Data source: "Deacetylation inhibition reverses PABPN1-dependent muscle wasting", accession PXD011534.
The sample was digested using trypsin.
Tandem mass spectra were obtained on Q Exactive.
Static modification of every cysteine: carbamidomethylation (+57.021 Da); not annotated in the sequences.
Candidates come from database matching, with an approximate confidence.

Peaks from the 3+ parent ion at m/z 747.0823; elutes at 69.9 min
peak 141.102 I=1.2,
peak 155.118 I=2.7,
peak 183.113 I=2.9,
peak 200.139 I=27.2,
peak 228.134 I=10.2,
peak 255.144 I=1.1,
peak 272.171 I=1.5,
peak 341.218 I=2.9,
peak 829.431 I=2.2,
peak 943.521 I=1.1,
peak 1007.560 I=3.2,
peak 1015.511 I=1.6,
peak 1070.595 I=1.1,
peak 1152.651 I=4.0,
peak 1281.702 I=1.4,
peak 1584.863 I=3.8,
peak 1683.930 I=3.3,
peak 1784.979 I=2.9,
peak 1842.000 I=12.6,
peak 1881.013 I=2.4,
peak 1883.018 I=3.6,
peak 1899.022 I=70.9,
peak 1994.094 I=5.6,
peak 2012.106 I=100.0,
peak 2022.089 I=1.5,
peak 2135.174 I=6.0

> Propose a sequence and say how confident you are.
NILGGTVFREPIICK(+42.01)NIPR (prob. 99%)

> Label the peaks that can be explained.
mz,ion
272.171,y2
829.431,y6
1152.651,y9
1281.702,y10
1584.863,y12
1683.930,y13
1784.979,y14
1842.000,y15
1899.022,y16
2012.106,y17
228.134,b2
341.218,b3
255.144,y2-17
1881.013,y16-18
1994.094,y17-18
200.139,a2

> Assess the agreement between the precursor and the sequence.
Theoretical m/z 747.0842; mass error -2.5 ppm.

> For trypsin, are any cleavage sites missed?
1: after R9.

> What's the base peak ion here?
The peak at m/z 2012.106 belongs to y17, i.e. the last 17 residues (LGGTVFREPIICKNIPR), charge 1+.